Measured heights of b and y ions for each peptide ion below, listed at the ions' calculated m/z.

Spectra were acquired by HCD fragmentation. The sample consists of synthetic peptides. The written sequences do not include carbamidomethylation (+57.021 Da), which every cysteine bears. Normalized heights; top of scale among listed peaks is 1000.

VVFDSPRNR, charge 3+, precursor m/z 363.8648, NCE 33
175.1190|118 = y1
199.1441|65 = b2
223.1351|3 = y3²⁺
271.6615|81 = y4²⁺
289.1619|33 = y2
315.1775|1000 = y5²⁺
372.6910|106 = y6²⁺
445.2630|5 = y3
446.2252|973 = y7²⁺
495.7594|521 = y8²⁺
542.3157|25 = y4
629.3478|30 = y5
744.3748|27 = y6
891.4431|7 = y7

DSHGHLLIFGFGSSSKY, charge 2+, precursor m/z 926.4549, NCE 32
182.0812|36 = y1
310.1761|473 = y2
340.1252|323 = b3
397.1466|386 = b4
397.2082|215 = y3
437.2325|48 = b8²⁺
484.2402|172 = y4
510.7667|40 = b9²⁺
534.2055|661 = b5
539.2775|199 = b10²⁺
571.2722|121 = y5
612.8116|42 = b11²⁺
628.2937|316 = y6
641.3224|88 = b12²⁺
647.2896|898 = b6
684.8384|33 = b13²⁺
728.3852|41 = y13²⁺
756.8959|54 = y14²⁺
760.3737|1000 = b7
775.3621|140 = y7
825.4254|181 = y15²⁺
832.3835|360 = y8
835.9179|76 = b16²⁺
868.9414|146 = y16²⁺
873.4577|725 = b8
979.4520|545 = y9
1020.5261|294 = b9
1077.5476|174 = b10
1092.5360|271 = y10
1205.6201|276 = y11
1224.6160|97 = b11
1281.6375|46 = b12
1318.7042|128 = y12
1368.6696|24 = b13
1455.7631|64 = y13
1512.7845|49 = y14

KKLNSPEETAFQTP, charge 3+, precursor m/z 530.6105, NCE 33
116.0706|1000 = y1
129.1022|186 = b2²⁺
217.1183|247 = y2
257.1972|22 = b2
286.1818|9 = b5²⁺
334.7081|18 = b6²⁺
370.2813|17 = b3
399.2294|44 = b7²⁺
463.7507|39 = b8²⁺
484.3242|19 = b4
514.2745|69 = b9²⁺
549.7931|241 = b10²⁺
571.3562|83 = b5
623.3273|124 = b11²⁺
664.3301|45 = y6
687.3566|64 = b12²⁺
737.8804|26 = b13²⁺
797.4516|37 = b7
926.4942|30 = b8
1027.5419|23 = b9
1098.5790|83 = b10
1245.6473|33 = b11

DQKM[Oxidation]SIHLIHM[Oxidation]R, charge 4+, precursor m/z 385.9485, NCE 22
175.1190|44 = y1
230.1103|61 = y3²⁺
244.0928|212 = b2
260.1152|26 = b4²⁺
274.8183|124 = y6³⁺
286.6523|33 = y4²⁺
303.6312|36 = b5²⁺
312.5130|9 = y7³⁺
322.1544|173 = y2
341.5237|44 = y8³⁺
343.1943|166 = y5²⁺
372.1878|45 = b3
390.5355|143 = y9³⁺
407.2133|168 = b10³⁺
411.7238|914 = y6²⁺
428.7027|66 = b7²⁺
433.2338|1000 = y10³⁺
456.2251|20 = b11³⁺
459.2133|173 = y3
468.2658|44 = y7²⁺
475.9200|62 = y11³⁺
485.2448|109 = b8²⁺
511.7818|107 = y8²⁺
519.2231|18 = b4
541.7868|57 = b9²⁺
572.2973|141 = y4
585.2996|44 = y9²⁺
606.2552|116 = b5
610.3162|14 = b10²⁺
649.3470|12 = y10²⁺
685.3814|62 = y5
719.3392|9 = b6

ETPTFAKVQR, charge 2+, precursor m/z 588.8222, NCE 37
175.1190|219 = y1
231.0975|60 = b2
301.1927|59 = y5²⁺
303.1775|123 = y2
374.7269|169 = y6²⁺
402.2459|281 = y3
425.2507|254 = y7²⁺
429.1980|11 = b4
473.7771|571 = y8²⁺
524.3009|56 = y9²⁺
530.3409|466 = y4
601.3780|855 = y5
748.4464|1000 = y6
849.4941|755 = y7
946.5469|829 = y8

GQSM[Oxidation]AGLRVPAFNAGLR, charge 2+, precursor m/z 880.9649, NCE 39
175.1190|675 = y1
186.0873|463 = b2
273.1194|165 = b3
345.2245|60 = y3
416.2616|70 = y4
530.3045|77 = y5
607.3618|45 = y11²⁺
635.8726|84 = y12²⁺
671.3911|161 = y13²⁺
677.3729|83 = y6
748.4100|140 = y7
845.4628|1000 = y8
852.4541|109 = y16²⁺
944.5312|401 = y9

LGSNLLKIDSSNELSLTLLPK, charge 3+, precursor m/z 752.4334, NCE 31
147.1128|215 = y1
171.1128|190 = b2
244.1656|754 = y2
258.1448|52 = b3
357.2496|154 = y3
372.1878|128 = b4
470.3337|71 = y4
485.2718|158 = b5
571.3813|178 = y5
598.3559|172 = b6
621.8381|96 = b12²⁺
684.4655|235 = y6
686.3594|306 = b13²⁺
726.4509|76 = b7
742.9014|106 = b14²⁺
771.4974|1000 = y7
829.4722|136 = y15²⁺
893.4833|87 = b17²⁺
1071.6045|170 = y20²⁺
1127.6670|90 = y10
1128.6259|93 = b11
1242.6688|134 = b12
1371.7114|146 = b13

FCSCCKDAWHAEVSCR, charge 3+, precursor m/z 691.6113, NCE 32
175.1190|127 = y1
308.1064|242 = b2
395.1384|27 = b3
422.1816|179 = y3
429.6980|379 = y7²⁺
521.2501|262 = y4
522.7376|27 = y8²⁺
555.1690|22 = b4
558.2562|82 = y9²⁺
615.7697|91 = y10²⁺
650.2927|490 = y5
676.7521|96 = b10²⁺
679.8171|96 = y11²⁺
712.2706|29 = b11²⁺
721.3298|1000 = y6
759.8325|154 = y12²⁺
839.8478|130 = y13²⁺
858.3887|438 = y7
883.3638|588 = y14²⁺
958.3216|89 = b7
963.3792|94 = y15²⁺
1029.3586|59 = b8
1044.4680|135 = y8
1115.5051|129 = y9
1215.4380|70 = b9
1230.5320|123 = y10

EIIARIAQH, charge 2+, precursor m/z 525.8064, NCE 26
156.0768|1000 = y1
243.1339|254 = b2
284.1353|81 = y2
348.2010|29 = y6²⁺
355.1725|86 = y3
356.2180|51 = b3
404.7430|310 = y7²⁺
427.2551|15 = b4
448.2716|18 = b8²⁺
461.2851|145 = y8²⁺
468.2565|55 = y4
583.3562|64 = b5
624.3576|88 = y5
695.3947|306 = y6
767.4774|216 = b7
808.4788|538 = y7
895.5359|979 = b8
921.5629|8 = y8

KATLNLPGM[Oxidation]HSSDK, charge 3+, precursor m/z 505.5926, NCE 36
147.1128|301 = y1
200.1394|438 = b2
262.1397|136 = y2
287.1350|38 = y5²⁺
301.1870|128 = b3
349.1718|136 = y3
389.1634|38 = y7²⁺
414.2711|292 = b4
436.2038|350 = y4
437.6898|533 = y8²⁺
528.3140|366 = b5
573.2627|353 = y5
641.3981|248 = b6
720.2981|37 = y6
777.3196|301 = y7
795.4723|73 = b8
874.3723|1000 = y8
987.4564|35 = y9
1101.4994|31 = y10

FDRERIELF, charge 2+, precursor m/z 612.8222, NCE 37
166.0863|284 = y1
263.1026|40 = b2
279.1703|95 = y2
352.6774|227 = b5²⁺
409.2194|33 = b6²⁺
419.2037|49 = b3
473.7407|366 = b7²⁺
481.7745|500 = y7²⁺
530.2827|68 = b8²⁺
539.2880|1000 = y8²⁺
548.2463|32 = b4
677.3981|87 = y5
806.4407|114 = y6